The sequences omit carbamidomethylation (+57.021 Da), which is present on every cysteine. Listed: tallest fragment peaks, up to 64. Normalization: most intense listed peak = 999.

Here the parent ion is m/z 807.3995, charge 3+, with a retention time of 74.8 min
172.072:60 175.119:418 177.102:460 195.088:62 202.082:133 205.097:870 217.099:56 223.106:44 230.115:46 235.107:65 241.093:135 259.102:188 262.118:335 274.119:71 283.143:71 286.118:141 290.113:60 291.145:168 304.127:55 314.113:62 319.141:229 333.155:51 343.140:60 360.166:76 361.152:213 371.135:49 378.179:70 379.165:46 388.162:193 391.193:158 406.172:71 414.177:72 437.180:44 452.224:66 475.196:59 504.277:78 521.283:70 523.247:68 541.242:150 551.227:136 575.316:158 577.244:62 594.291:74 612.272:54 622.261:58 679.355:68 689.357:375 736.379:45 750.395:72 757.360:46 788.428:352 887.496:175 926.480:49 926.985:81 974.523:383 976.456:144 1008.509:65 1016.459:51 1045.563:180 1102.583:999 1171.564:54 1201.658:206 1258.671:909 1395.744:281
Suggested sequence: FGGGSYAASGGLHGVGASVVNALSER
Probability correct: 90%
Elemental formula: C104H162N32O35 | Cleavages seen: 18 of 25
Fragment annotation: GGG internal = 172.07; y1 = 175.12; a2 = 177.10; HG internal = 195.09; GGS internal = 202.08; b2 = 205.10; AAS internal = 230.12; YA internal = 235.11; GGGS internal = 259.10; b3 = 262.12; a4 = 291.15; b4 = 319.14; a5 = 378.18; b5-H2O = 388.16; y3 = 391.19; b5 = 406.17; y4 = 504.28; b6-H2O = 551.23; y5 = 575.32; b7-H2O = 622.26; y6 = 689.36; y7 = 788.43; y8 = 887.50; y20²⁺ = 926.48; y20²⁺ 13C = 926.99; y9 = 974.52; y10 = 1045.56; y11 = 1102.58; y12 = 1201.66; y13 = 1258.67; y14 = 1395.74

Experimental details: This sample is of Microbacterium sp. origin. Sample conditions: strain: HG3. enzyme=trypsin. The measurements were made on Q Exactive HF.